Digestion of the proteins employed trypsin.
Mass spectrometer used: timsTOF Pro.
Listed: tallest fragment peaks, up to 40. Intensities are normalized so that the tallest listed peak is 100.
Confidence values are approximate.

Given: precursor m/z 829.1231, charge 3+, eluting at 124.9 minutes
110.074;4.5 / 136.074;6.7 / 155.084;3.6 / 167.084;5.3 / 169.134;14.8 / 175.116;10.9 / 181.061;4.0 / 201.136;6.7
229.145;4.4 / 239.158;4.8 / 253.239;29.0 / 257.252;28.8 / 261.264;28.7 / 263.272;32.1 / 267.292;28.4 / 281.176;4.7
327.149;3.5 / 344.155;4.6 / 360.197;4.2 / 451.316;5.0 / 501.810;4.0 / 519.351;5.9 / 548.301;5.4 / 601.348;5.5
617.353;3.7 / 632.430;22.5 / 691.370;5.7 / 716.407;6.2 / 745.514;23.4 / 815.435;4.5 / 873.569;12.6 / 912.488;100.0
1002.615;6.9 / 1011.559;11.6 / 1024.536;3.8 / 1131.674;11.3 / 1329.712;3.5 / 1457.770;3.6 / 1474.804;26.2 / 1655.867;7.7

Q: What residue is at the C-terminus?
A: Arginine [R].

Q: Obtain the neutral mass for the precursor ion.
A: Result 2484.347 Da; calc: (m/z − 1.00728) × 3.

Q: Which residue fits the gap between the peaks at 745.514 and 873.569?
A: gap=128.055; residue=glutamine (Q); residue mass=128.059

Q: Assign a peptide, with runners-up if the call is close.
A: (tmtpro)-TILLQEETNQVPVDQLGQR [99%]

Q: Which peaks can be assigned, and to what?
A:
* 912.488 = y8
* 1474.804 = b10
* 745.514 = b4
* 632.430 = b3
* 873.569 = b5
* 1011.559 = y9
* 175.116 = y1
* 1002.615 = b6
* 519.351 = b2
* 601.348 = y5
* 344.155 = int TNQ
* 815.435 = y7
* 360.197 = y3
* 1457.770 = b10-17
* 1329.712 = b9-17

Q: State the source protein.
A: Ubiquitin carboxyl-terminal hydrolase 40 (Usp40, A0A8C2LMQ1), residues 349 to 367 (not unique: other genes encoding it, 1).

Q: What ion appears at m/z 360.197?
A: m/z 360.197 is y3: the last 3 residues (GQR), charge 1+.

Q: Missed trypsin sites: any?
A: No missed sites.